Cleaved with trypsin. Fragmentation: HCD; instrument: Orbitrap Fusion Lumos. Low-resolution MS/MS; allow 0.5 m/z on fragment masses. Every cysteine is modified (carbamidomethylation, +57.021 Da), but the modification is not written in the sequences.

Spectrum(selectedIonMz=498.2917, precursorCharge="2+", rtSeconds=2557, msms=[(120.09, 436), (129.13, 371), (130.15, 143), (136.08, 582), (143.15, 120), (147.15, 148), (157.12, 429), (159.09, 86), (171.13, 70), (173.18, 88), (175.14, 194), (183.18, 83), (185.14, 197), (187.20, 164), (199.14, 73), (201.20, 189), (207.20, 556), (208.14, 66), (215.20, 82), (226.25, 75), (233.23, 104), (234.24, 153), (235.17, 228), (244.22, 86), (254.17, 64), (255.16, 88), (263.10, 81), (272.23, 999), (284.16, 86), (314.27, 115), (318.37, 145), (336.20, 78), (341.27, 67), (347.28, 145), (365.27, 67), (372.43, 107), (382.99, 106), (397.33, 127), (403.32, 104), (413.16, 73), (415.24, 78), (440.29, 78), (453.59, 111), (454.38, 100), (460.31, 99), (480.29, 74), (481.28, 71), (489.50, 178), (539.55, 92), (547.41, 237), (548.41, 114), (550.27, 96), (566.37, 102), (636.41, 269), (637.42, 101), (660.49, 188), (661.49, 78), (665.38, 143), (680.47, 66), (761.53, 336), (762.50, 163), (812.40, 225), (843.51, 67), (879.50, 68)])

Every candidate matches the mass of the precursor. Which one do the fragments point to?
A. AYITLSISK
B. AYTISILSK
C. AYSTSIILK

The answer is B.

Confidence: 0.99
Matched peaks:
147.15,y1
234.24,y2
347.28,y3
460.31,y4
547.41,y5
660.49,y6
761.53,y7
235.17,b2
336.20,b3
129.13,y1-H2O
207.20,a2
489.50,p-H2O 2+
136.08,imm(Y)
548.41,y5 13C
661.49,y6 13C